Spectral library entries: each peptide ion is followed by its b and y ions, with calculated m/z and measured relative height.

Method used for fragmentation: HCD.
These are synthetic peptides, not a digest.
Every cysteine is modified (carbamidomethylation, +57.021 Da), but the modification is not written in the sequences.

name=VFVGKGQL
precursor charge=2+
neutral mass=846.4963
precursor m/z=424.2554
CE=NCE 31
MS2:
132.10=8 <y1>
247.14=54 <b2>
260.16=6 <y2>
317.18=5 <y3>
445.28=25 <y4>
502.30=78 <y5>
601.37=100 <y6>
748.44=28 <y7>

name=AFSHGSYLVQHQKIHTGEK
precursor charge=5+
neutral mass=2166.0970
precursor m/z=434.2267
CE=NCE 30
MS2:
147.11=22 <y1>
219.11=5 <b2>
276.16=3 <y2>
286.15=5 <y5^2>
333.18=15 <y3>
359.86=4 <y9^3>
434.22=100 <y4>
435.57=7 <y11^3>
470.76=3 <y8^2>
473.27=4 <y12^3>
539.29=38 <y9^2>
571.28=21 <y5>
575.64=4 <y15^3>
603.32=11 <y10^2>
621.33=4 <y16^3>
652.86=29 <y11^2>
684.37=15 <y6>
709.40=20 <y12^2>
790.93=5 <y13^2>
812.46=16 <y7>
940.52=14 <y8>
1077.58=4 <y9>

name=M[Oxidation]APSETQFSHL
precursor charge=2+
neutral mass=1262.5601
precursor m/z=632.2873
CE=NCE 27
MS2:
132.10=4 <y1>
219.08=45 <b2>
269.16=7 <y2>
316.13=8 <b3>
356.19=5 <y3>
403.16=1 <b4>
503.26=7 <y4>
523.25=100 <y9^2>
558.77=3 <y10^2>
631.32=3 <y5>
732.37=11 <y6>
861.41=7 <y7>
1045.49=90 <y9>
1116.53=5 <y10>

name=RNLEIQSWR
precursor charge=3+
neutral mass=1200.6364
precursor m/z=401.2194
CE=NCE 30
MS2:
175.12=20 <y1>
271.15=16 <b2>
361.20=10 <y2>
384.24=37 <b3>
448.23=50 <y3>
513.28=100 <b4>
576.29=60 <y4>
626.36=16 <b5>
689.37=29 <y5>

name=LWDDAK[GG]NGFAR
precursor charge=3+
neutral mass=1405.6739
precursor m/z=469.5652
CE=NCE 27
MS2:
175.12=22 <y1>
246.16=27 <y2>
300.17=65 <b2>
393.22=20 <y3>
403.72=12 <y6^2>
415.20=16 <b3>
439.24=18 <y7^2>
450.25=100 <y4>
496.75=15 <y8^2>
530.22=14 <b4>
554.26=36 <y9^2>
564.29=86 <y5>
601.26=14 <b5>
647.30=43 <y10^2>
806.43=12 <y6>
843.40=10 <b6>
877.46=6 <y7>
992.49=8 <y8>
1107.52=6 <y9>

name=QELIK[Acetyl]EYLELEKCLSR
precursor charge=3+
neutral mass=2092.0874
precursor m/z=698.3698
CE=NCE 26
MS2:
175.12=2 <y1>
258.11=12 <b2>
262.15=2 <y2>
332.18=3 <y5^2>
371.19=7 <b3>
453.25=5 <y7^2>
484.28=4 <b4>
517.77=5 <y8^2>
535.27=7 <y4>
574.31=7 <y9^2>
655.84=23 <y10^2>
663.36=7 <y5>
720.36=51 <y11^2>
792.40=6 <y6>
805.42=100 <y12^2>
861.96=35 <y13^2>
905.49=7 <y7>
918.50=33 <y14^2>
983.02=5 <y15^2>
1034.53=6 <y8>
1147.61=3 <y9>
1310.68=2 <y10>